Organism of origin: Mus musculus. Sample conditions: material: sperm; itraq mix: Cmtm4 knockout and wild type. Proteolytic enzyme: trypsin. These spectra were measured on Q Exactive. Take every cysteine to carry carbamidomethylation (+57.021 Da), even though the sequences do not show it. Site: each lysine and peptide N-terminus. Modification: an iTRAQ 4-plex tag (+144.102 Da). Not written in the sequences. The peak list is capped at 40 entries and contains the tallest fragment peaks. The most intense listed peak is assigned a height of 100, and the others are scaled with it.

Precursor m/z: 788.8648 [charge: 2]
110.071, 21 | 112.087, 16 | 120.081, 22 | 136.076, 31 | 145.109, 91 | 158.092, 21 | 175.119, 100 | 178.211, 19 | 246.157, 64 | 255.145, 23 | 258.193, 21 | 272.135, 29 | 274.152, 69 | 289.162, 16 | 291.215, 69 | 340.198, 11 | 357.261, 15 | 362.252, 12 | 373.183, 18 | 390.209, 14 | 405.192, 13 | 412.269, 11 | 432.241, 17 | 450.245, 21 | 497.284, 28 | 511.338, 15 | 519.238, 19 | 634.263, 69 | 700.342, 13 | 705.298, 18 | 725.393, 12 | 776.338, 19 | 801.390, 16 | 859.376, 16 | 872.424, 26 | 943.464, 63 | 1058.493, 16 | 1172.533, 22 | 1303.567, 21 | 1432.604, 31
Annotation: 175.119 = y1, 289.162 = y2, 390.209 = y3, 700.342 = y5, 801.390 = y6, 872.424 = y7, 943.464 = y8, 1058.493 = y9, 1172.533 = y10, 1303.567 = y11, 274.152 = b1, 405.192 = b2, 519.238 = b3, 634.263 = b4, 705.298 = b5, 776.338 = b6, 158.092 = y1-NH3, 272.135 = y2-NH3, 373.183 = y3-NH3, 859.376 = b7-H2O, 246.157 = a1, 112.087 = immonium R-NH3, 120.081 = immonium F, 136.076 = immonium Y, 145.109 = cleaved tag
What it could be: {"EMNDAATFYTNR": "confident, 99%"}
Formula: C64[13C]3H101N18[15N]O23S; Share of listed intensity explained: 72%; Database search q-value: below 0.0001; Protein: Adenylyl cyclase-associated protein 2 (Cap2, Q9CYT6); Protein positions: 158-169; Protein's organism: Mus musculus; Order not fixed by the main ion series: F8-Y9